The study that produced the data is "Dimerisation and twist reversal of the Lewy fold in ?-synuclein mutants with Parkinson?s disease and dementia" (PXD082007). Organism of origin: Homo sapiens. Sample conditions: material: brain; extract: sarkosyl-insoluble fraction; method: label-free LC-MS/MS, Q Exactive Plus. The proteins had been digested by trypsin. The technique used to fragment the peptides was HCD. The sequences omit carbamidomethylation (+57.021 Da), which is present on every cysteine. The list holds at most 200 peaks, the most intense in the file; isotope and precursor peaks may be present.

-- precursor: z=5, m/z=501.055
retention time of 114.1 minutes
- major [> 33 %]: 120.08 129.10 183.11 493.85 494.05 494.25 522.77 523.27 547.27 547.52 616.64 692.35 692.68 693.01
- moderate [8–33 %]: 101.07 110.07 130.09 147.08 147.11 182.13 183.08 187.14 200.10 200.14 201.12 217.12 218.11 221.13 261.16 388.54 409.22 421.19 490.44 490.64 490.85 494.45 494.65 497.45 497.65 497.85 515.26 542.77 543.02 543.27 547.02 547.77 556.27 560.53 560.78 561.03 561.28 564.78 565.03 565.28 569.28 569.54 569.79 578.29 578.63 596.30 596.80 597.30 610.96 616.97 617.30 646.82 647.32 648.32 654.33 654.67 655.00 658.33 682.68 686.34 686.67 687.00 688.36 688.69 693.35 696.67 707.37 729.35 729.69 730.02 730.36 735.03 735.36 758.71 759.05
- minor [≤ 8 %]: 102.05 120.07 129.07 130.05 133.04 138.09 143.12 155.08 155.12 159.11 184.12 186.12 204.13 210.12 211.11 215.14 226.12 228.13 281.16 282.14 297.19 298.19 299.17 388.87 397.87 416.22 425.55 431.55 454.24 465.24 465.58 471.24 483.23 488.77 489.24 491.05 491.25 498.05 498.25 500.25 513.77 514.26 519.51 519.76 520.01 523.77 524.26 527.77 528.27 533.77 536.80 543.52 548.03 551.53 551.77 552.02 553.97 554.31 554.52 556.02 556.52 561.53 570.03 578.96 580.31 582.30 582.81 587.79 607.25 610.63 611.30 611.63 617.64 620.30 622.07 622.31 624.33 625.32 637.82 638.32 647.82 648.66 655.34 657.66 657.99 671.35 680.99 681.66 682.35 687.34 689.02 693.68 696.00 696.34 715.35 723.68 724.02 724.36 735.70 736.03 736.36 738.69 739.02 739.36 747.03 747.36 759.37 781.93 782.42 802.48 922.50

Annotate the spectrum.
147.11 y1
204.13 y2
261.16 y3
421.19 y4
607.25 y6
522.77 y10^2
596.30 y11^2
397.87 y11^3
646.82 y12^2
431.55 y12^3
715.35 y13^2
578.29 y15^3
616.64 y16^3
654.33 y17^3
692.35 y18^3
735.03 y19^3
758.71 y20^3
228.13 b2
299.17 b3
129.10 y1-H2O
130.09 y1-NH3
186.12 y2-H2O
514.26 y10-NH3^2
587.79 y11-NH3^2
637.82 y12-H2O^2
210.12 b2-H2O
211.11 b2-NH3
281.16 b3-H2O
282.14 b3-NH3
409.22 b4-H2O
454.24 b8-H2O^2
527.77 b9-H2O^2
101.07 a1
200.14 a2
497.45 precursor-H2O^5
497.65 precursor-NH3^5
102.05 immonium E
110.07 immonium H
120.08 immonium F
133.04 immonium C(cam)
497.85 precursor-NH3^5 13C
498.05 precursor-NH3^5 13C2
523.27 y10^2 13C
523.77 y10^2 13C2
528.27 b9-H2O^2 13C
578.63 y15^3 13C
596.80 y11^2 13C
597.30 y11^2 13C2
616.97 y16^3 13C
617.30 y16^3 13C2
617.64 y16^3 13C3
638.32 y12-H2O^2 13C
647.32 y12^2 13C
647.82 y12^2 13C2
648.32 y12^2 13C3
654.67 y17^3 13C
655.00 y17^3 13C2
655.34 y17^3 13C3
692.68 y18^3 13C
693.01 y18^3 13C2
693.35 y18^3 13C3
735.36 y19^3 13C
735.70 y19^3 13C2
759.05 y20^3 13C

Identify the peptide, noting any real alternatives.
- QVAQNLDRFHTFPRLAGECGGK (confidence 99%)

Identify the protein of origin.
Delta-1-pyrroline-5-carboxylate dehydrogenase, mitochondrial (ALDH4A1, P30038), residues 297 to 318.

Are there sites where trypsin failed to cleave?
n = 2; after R8 and R14.

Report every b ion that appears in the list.
b2 and b3.